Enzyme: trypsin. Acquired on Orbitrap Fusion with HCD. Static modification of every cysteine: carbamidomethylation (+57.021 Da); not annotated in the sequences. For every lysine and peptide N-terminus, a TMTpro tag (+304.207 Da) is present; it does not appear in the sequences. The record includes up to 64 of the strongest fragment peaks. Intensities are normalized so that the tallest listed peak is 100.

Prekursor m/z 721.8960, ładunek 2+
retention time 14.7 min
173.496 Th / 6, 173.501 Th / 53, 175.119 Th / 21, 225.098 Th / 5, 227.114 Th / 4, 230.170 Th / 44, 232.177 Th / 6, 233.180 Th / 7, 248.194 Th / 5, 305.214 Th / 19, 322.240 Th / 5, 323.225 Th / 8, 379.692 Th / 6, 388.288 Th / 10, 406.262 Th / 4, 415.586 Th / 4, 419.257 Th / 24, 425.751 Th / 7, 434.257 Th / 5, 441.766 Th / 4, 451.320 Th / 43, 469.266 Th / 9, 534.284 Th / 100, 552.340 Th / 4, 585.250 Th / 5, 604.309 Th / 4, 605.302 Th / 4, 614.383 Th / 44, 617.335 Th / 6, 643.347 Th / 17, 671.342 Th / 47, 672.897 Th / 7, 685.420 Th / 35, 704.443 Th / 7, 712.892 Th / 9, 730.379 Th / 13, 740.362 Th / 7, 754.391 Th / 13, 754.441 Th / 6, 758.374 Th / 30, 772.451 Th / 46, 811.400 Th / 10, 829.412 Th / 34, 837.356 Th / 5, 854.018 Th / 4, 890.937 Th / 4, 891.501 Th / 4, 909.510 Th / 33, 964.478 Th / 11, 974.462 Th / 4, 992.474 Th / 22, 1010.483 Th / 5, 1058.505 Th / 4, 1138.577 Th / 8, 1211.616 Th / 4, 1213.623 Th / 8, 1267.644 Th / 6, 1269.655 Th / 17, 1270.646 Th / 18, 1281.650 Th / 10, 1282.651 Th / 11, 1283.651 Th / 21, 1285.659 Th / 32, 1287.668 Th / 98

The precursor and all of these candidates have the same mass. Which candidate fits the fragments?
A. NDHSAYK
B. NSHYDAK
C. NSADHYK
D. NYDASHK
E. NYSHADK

A, which is NDHSAYK. Number of matched b and y ions: 12 for A, 4 for B, 5 for C, 3 for D and 3 for E.

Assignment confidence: high, 99%
Fragment matches: 225.098 = int. HS | 305.214 = intact tag | 379.692 = b4++ | 419.257 = b1 | 451.320 = y1 | 534.284 = b2 | 614.383 = y2 | 643.347 = a3 | 671.342 = b3 | 685.420 = y3 | 712.892 = precursor-H2O++ | 730.379 = a4 | 740.362 = b4-H2O | 754.441 = y4-H2O | 758.374 = b4 | 772.451 = y4 | 811.400 = b5-H2O | 829.412 = b5 | 891.501 = y5-H2O | 909.510 = y5 | 964.478 = a6 | 974.462 = b6-H2O | 992.474 = b6